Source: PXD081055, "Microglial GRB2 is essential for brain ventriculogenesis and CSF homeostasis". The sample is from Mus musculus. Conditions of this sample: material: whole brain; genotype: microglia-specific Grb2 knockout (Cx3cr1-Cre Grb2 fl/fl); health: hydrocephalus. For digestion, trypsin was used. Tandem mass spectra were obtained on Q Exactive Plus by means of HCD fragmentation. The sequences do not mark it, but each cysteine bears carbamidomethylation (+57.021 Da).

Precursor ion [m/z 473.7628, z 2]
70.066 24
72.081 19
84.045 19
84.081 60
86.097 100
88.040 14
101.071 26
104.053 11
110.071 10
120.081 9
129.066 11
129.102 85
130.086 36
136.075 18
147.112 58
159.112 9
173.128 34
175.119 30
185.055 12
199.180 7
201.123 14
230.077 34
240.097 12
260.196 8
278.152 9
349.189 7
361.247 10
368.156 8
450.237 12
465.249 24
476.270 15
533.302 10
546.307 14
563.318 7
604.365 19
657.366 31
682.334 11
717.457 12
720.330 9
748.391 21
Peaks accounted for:
y1 +K 147.112
y2 +L 260.196
y3 +T 361.247
y4 +D 476.270
y5 +K 604.365
b2 +DN 230.077
y1-H2O 129.102
y1-NH3 130.086
a1 88.040
p-NH3²⁺ 465.249
imm(K-NH3) 84.081
imm(L/I) 86.097
Proposed peptide: DNLKDTLK
Match probability: 99%
PTMs: none
Error: -2.2 ppm
Explained intensity: 53%
Backbone bonds with an ion: 6 of 7
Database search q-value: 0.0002
Protein: Auxilin (Dnajc6, Q80TZ3)
Residues: 64-71
Species: Mus musculus
Order not shown by the fragments: D1-N2